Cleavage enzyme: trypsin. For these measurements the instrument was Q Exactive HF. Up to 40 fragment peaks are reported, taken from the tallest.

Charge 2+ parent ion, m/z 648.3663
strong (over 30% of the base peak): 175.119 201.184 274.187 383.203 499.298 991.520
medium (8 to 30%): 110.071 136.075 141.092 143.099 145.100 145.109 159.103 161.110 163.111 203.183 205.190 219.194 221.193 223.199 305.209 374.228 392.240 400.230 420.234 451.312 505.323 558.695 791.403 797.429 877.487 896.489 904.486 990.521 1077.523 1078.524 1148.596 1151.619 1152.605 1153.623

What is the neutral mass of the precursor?
(m/z − 1.00728) × 2 = 1294.718 Da.

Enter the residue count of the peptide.
Residues: 9.

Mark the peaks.
175.119  y1 +R
400.230  y4 +PGA
499.298  y5 +V
791.403  y7 +YE
904.486  y8 +I
392.240  b1 +(+304.21)-S
505.323  b2 +I
797.429  b4 +YE
896.489  b5 +V
383.203  y4-NH3
136.075  Y immonium

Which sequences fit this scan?
(+304.21)-SIYEVPGAR
Reliability: 99%

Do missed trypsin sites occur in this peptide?
Zero.

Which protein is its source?
Aminotransferase class I/classII large domain-containing protein (LOC123084961, A0A3B6HRF5), residues 272 to 280; number of other genes with the same peptide: 4.

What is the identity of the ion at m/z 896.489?
What appears at m/z 896.489 is b5, namely the first 5 residues (SIYEV), charge 1+.

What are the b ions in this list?
b1, b2, b4 and b5.